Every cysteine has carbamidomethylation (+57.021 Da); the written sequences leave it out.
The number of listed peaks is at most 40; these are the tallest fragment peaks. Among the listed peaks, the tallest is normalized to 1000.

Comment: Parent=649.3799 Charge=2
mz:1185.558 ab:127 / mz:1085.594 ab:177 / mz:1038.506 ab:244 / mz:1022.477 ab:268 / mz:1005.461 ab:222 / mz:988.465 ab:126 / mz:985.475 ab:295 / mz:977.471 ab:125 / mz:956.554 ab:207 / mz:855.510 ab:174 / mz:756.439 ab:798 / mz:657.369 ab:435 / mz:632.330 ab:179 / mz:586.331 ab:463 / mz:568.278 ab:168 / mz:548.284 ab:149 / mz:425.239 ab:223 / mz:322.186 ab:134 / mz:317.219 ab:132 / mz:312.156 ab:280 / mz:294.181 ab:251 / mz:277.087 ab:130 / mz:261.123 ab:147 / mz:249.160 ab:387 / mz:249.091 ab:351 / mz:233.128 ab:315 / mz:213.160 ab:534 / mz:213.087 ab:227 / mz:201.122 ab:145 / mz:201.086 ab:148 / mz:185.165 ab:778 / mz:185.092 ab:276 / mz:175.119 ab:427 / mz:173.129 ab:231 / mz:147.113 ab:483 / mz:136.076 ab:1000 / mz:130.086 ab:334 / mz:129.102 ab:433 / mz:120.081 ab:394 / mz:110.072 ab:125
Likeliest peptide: LVETVVAPVSGAR
Probability: 0.99
Modifications: none; Chemical formula: C57H100N16O18; Theoretical neutral mass: 1296.7402 Da; Bonds covered: 7 of 12; Observed mass: 1296.745 Da; Stretches of unproven order: L1-V2, P8-A12
Marked peaks: y8 (756.439); a2 (185.165); b2 (213.160); y6 (586.331); y7 (657.369); y1 (175.119); b4-H2O (425.239); y10 (956.554); y11 (1085.594); y9 (855.510)

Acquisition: Species listed for the study: Caenorhabditis elegans and Homo sapiens. Proteins were proteolysed with trypsin. Spectra were acquired by HCD fragmentation; the instrument was Q Exactive HF.